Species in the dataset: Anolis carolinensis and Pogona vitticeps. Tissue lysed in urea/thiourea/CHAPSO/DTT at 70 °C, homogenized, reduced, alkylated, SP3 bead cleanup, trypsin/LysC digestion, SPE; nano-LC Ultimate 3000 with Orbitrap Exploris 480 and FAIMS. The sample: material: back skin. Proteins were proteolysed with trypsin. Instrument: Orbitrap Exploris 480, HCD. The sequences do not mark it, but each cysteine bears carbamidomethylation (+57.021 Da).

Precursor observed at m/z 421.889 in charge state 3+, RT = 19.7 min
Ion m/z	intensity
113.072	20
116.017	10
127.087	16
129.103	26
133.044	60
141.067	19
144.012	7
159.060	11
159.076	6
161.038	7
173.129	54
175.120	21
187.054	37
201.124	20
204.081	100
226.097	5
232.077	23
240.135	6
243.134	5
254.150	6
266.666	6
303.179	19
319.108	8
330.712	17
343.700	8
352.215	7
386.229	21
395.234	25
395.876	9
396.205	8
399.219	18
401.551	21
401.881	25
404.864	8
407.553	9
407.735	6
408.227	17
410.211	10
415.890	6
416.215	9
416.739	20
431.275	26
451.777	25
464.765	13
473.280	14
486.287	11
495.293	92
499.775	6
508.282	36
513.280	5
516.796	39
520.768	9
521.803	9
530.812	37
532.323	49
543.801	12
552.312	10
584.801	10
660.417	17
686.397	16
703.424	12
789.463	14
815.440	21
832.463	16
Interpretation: CASLEK(carb)TKQR (fairly confident, 85%)
Modifications: carbamylation on K6 | Chemical formula: C50H90N18O18S | Calculated mass: 1262.6401 Da | Matched intensity: 55% | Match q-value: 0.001
Matched peaks:
a2	204.081
a1	133.044
int SL-CO	173.129
y4	532.323
y8++	516.796
y8-NH3++	508.282
y3	431.275
b2	232.077
y1	175.120
y6-NH3	815.440
int SL	201.124
y6++	416.739
y2	303.179
int AS-H2O	141.067
y6-NH3++	408.227
y5-NH3	686.397
y6	832.463
y7++	473.280
y7-NH3++	464.765
y9-NH3++	543.801
y5	703.424
y9++	552.312
prec-NH3+++	416.215
y5-NH3++	343.700
b3	319.108
y5++	352.215
y4++	266.666
y6-H2O++	407.735
prec-H2O+++	415.890
int AS	159.076
int LE	243.134